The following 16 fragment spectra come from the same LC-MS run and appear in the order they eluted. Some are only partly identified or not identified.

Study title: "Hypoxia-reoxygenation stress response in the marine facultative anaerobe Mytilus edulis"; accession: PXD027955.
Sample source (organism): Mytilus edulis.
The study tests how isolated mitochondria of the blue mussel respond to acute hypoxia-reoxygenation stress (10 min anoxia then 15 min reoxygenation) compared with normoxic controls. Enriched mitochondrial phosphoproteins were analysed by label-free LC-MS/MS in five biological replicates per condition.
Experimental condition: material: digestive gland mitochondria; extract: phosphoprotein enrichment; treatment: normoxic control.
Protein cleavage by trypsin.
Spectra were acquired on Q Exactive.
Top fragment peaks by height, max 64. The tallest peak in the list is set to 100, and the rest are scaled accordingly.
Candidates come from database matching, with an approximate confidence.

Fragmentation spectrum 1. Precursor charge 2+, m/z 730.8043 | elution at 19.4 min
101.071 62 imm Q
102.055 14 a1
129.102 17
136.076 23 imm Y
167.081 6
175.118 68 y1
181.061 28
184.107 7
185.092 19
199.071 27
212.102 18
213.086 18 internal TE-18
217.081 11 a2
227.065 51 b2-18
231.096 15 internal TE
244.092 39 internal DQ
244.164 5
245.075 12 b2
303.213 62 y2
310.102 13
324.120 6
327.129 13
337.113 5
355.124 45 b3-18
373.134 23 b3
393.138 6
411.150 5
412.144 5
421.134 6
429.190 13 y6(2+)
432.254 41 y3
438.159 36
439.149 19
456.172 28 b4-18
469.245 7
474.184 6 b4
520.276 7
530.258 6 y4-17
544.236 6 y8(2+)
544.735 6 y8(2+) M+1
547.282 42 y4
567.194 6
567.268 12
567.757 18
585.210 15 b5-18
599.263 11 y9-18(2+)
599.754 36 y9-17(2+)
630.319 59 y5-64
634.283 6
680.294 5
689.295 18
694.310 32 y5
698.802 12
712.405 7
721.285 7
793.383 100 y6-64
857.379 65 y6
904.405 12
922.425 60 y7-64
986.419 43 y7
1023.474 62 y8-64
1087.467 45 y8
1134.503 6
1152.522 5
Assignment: EDQTEYM(+15.99)DEKR isolated at M+1
Match confidence: confident, 99%
Alternatives: none found
Molecular formula: C58H90N16O26S
Taxon: Mytilus edulis

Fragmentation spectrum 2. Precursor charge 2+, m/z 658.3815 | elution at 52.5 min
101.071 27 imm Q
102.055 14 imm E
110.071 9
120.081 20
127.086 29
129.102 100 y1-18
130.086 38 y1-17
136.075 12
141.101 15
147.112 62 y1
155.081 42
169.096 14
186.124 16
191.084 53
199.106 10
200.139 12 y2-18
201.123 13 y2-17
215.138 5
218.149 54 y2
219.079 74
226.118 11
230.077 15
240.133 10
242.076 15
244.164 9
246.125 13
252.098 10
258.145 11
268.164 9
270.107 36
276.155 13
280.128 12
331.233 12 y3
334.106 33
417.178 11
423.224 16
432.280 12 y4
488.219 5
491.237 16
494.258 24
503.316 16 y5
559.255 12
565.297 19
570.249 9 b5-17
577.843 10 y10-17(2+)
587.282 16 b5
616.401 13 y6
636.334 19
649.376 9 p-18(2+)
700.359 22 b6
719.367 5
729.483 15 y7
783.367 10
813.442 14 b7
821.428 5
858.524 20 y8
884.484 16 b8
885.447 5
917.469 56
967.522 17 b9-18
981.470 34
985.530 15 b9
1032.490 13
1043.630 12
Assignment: GSQK(+57.02)ELLATIAK
Match confidence: leaning, 75%
Alternatives: none found

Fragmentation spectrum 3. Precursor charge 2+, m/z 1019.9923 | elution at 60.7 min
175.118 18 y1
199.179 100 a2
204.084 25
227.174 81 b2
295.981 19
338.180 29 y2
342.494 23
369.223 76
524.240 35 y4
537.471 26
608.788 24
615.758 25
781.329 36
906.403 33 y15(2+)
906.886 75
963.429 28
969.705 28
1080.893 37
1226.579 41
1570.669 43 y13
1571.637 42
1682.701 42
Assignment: LILQDDDNTTKQEGEYR isolated at M+1
Match confidence: tentative, 55%
Alternatives: LILQDDDN(+0.98)TTKQEGEYR [doubtful, 20%]; LILQDDDNTTKQ(+0.98)EGEYR [doubtful, 10%]
A deamidated peptide is hard to tell from a heavier isotope of the unmodified one.
Taxon: Mytilus edulis

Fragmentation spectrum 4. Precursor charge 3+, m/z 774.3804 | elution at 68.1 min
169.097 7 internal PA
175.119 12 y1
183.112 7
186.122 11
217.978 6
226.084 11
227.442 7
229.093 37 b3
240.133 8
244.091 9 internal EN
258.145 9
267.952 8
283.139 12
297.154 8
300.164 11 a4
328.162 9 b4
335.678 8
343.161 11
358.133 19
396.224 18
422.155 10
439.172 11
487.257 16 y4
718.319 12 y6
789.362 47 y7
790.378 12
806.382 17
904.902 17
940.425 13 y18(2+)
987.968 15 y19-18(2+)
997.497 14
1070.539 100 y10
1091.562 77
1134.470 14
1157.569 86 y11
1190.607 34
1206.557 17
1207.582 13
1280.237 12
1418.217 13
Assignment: GGNVLAVDENGHSPALAC(+57.02)APTNR isolated at M+1
Match confidence: fairly confident, 90%
Alternatives: none found
Molecular formula: C95H154N32O34S
Taxon: Mytilus edulis

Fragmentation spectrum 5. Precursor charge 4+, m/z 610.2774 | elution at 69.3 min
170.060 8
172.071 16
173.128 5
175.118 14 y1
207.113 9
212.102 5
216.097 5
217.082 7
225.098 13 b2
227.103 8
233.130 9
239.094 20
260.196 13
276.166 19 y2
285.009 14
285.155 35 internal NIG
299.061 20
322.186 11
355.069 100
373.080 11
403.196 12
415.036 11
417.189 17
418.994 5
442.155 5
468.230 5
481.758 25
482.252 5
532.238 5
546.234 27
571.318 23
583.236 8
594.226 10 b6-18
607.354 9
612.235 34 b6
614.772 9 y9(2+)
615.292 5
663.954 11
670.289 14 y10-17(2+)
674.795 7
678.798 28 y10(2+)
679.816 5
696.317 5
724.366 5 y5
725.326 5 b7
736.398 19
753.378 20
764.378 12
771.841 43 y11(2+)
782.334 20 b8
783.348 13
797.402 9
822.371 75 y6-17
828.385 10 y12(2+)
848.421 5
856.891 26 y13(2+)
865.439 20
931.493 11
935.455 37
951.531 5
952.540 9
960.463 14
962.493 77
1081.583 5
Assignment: SHGDTNIGLWQQC(+57.02)TDRYETR isolated at M+1
Match confidence: confident, 99%
Alternatives: none found
Molecular formula: C101H153N33O36S
Taxon: Mytilus edulis

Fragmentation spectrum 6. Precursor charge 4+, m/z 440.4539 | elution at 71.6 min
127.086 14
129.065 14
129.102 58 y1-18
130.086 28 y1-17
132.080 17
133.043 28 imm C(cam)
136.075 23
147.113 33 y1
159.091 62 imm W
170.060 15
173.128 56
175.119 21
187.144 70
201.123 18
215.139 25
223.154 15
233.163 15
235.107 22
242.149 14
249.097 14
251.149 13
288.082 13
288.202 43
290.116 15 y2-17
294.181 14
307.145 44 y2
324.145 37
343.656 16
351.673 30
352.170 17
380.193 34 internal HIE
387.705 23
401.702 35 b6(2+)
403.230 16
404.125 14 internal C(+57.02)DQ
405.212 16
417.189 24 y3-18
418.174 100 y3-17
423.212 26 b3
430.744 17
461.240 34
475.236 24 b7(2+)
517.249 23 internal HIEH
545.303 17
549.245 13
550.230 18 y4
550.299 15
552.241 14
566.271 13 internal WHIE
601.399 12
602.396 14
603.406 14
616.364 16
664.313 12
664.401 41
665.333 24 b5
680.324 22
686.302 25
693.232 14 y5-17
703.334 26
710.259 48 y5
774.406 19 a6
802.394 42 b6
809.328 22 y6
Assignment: VWHIEHFVC(+57.02)DQC(+57.02)K isolated at M+1
Match confidence: confident, 99%
Alternatives: none found
Molecular formula: C78H112N22O21S2
Taxon: Mytilus edulis

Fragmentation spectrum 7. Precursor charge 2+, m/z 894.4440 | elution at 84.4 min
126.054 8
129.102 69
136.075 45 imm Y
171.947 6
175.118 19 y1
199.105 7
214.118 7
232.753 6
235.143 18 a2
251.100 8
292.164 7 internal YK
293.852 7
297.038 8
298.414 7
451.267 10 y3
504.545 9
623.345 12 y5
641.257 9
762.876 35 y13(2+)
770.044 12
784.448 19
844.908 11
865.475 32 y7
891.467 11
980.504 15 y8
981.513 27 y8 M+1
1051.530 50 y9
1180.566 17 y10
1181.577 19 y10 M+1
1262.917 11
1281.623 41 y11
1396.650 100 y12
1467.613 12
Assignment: VYKDTEADELATYIR isolated at M+1
Match confidence: confident, 99%
Alternatives: none found
Molecular formula: C79H123N19O28

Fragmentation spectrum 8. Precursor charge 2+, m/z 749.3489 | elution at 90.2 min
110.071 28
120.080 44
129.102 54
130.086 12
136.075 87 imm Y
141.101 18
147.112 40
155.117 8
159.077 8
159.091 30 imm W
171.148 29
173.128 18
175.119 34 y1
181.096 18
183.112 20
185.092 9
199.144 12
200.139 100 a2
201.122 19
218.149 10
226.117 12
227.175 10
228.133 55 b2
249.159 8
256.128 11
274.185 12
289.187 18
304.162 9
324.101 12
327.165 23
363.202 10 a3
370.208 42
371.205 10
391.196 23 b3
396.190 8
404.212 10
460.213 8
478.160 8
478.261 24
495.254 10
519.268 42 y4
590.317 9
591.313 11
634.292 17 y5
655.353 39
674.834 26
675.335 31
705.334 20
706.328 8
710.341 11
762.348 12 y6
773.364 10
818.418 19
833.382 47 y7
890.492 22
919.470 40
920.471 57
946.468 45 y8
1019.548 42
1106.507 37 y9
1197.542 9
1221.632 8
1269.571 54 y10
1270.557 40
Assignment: NIYC(+57.02)IAQDTGWR isolated at M+1
Match confidence: confident, 99%
Alternatives: none found
Molecular formula: C65H97N19O20S
Taxon: Mytilus edulis

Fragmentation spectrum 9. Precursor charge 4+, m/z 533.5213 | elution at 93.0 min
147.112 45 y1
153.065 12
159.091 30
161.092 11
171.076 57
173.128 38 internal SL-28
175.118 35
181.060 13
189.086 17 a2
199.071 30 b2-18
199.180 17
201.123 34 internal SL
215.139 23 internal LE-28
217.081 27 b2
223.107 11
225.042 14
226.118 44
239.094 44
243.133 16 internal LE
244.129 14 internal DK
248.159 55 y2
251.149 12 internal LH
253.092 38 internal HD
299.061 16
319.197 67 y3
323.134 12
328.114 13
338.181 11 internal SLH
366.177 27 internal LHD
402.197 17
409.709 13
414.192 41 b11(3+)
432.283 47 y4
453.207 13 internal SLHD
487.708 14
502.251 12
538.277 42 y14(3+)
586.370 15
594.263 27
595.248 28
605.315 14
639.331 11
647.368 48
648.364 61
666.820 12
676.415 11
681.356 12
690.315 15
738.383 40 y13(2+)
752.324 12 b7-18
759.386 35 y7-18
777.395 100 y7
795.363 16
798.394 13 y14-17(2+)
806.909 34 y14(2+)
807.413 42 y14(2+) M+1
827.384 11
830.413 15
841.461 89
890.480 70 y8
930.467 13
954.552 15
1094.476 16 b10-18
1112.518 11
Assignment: ESTSLHDLNDKLESELATK isolated at M+1
Match confidence: confident, 99%
Alternatives: none found
Molecular formula: C89H148N24O36
Taxon: Mytilus edulis

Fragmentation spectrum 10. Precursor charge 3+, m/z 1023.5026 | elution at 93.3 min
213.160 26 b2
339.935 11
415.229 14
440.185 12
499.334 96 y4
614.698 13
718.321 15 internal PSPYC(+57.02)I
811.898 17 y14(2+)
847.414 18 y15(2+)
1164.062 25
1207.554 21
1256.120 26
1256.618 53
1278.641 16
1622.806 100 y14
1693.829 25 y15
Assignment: VIETDPSPYC(+57.02)IVAPDTVIHC(+57.02)EGDPVKR isolated at M+1
Match confidence: tentative, 60%
Alternatives: none found

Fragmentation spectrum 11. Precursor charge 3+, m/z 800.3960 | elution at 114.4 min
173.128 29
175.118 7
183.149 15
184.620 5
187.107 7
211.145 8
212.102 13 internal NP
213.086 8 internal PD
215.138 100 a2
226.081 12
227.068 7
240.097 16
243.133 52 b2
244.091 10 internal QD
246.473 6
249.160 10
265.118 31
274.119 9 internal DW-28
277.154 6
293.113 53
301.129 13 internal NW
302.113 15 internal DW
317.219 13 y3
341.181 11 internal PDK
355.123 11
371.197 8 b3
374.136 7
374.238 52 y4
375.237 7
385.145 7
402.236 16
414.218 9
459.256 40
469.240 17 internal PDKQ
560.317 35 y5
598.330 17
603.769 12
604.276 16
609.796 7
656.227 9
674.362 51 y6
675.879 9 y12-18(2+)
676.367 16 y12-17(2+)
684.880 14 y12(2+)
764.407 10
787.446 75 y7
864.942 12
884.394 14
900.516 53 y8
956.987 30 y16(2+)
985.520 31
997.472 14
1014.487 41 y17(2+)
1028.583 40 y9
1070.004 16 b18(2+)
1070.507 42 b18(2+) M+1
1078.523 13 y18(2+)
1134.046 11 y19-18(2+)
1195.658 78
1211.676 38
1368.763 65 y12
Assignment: LEQDWDENPDKQILNWGGIK isolated at M+1
Match confidence: confident, 99%
Alternatives: none found
Molecular formula: C107H160N28O35
Taxon: Mytilus edulis

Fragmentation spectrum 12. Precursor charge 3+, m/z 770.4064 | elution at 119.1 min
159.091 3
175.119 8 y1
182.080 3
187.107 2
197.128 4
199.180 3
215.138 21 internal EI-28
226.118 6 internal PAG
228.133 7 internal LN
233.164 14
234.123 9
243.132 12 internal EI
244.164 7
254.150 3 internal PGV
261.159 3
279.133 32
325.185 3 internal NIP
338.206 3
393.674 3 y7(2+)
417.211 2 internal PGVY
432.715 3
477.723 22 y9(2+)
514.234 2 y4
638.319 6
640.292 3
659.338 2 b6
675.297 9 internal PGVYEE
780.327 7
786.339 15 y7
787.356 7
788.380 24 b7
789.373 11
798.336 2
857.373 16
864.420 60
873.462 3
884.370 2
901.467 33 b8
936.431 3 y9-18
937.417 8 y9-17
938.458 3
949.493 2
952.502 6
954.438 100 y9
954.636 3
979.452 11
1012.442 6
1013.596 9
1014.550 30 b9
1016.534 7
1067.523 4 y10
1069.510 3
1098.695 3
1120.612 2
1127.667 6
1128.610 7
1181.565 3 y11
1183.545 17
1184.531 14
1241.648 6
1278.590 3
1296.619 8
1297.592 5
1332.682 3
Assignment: IPGVYEEILLNIPAGSQSHDR isolated at M+1
Match confidence: confident, 99%
Alternatives: none found
Molecular formula: C102H162N28O33
Taxon: Mytilus edulis

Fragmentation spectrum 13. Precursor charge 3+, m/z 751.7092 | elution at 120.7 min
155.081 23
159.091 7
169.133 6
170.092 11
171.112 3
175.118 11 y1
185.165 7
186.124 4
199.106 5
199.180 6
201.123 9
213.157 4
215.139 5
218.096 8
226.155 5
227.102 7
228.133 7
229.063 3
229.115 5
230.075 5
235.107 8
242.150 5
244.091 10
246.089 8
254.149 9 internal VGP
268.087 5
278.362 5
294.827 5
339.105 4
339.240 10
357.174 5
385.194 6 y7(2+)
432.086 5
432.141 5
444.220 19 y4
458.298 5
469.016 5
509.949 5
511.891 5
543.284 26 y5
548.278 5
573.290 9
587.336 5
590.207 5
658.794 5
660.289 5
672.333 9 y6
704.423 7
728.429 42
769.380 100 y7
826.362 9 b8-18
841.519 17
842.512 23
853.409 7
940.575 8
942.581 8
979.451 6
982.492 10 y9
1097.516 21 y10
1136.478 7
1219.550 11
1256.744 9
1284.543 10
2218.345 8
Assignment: ESDGIDNIIVVDNVPEVGPDR isolated at M+1
Match confidence: fairly confident, 90%
Alternatives: none found
Molecular formula: C95H154N26O37

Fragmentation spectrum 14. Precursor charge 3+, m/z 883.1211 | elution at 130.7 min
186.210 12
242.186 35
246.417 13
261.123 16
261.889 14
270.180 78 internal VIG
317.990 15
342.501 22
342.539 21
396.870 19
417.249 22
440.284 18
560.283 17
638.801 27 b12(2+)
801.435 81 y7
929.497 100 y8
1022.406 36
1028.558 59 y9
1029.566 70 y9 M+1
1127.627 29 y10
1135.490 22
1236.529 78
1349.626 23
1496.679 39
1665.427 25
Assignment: DDYELKDVIGAGATAVVQGAIC(+57.02)KPR isolated at M+1
Match confidence: tentative, 60%
Alternatives: none found

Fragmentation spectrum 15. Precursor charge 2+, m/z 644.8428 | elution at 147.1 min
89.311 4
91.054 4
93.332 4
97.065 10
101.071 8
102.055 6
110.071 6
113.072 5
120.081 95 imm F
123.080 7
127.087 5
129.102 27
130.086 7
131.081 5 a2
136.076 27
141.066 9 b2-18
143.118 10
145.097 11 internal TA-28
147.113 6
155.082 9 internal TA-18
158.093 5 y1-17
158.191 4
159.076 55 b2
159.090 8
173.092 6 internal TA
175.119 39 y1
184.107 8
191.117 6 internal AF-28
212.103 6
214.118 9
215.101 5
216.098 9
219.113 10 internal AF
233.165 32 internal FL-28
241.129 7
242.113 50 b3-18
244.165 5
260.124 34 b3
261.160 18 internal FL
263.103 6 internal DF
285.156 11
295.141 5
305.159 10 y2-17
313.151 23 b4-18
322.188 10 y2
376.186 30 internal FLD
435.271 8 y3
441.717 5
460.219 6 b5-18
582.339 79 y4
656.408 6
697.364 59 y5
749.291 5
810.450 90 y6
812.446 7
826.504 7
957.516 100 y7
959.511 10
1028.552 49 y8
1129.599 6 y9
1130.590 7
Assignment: TGTAFLDFLFR isolated at M+1
Match confidence: confident, 99%
Alternatives: none found
Molecular formula: C62H90N14O16
Taxon: Mytilus edulis

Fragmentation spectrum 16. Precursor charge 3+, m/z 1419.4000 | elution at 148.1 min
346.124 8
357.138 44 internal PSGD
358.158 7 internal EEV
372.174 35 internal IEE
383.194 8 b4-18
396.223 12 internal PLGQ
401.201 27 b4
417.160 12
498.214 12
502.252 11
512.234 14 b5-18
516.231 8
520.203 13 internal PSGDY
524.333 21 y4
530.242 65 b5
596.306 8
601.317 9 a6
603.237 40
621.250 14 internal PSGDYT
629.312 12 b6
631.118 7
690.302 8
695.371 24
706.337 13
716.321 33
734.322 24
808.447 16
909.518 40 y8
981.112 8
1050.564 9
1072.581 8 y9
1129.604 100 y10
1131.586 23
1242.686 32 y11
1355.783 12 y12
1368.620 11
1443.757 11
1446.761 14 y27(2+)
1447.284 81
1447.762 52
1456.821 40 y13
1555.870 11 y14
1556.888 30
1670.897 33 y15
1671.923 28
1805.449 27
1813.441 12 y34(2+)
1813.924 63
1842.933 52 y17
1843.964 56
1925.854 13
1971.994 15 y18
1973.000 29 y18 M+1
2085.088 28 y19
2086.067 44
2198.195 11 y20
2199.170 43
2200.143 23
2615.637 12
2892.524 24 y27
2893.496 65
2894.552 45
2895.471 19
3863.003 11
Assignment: SAIEEVPSGDYTIPLGQAEVLLEGDDVTLIGYGTQVHVLR isolated at M+2
Match confidence: fairly confident, 90%
Alternatives: none found
Molecular formula: C189H301N47O64
Taxon: Mytilus edulis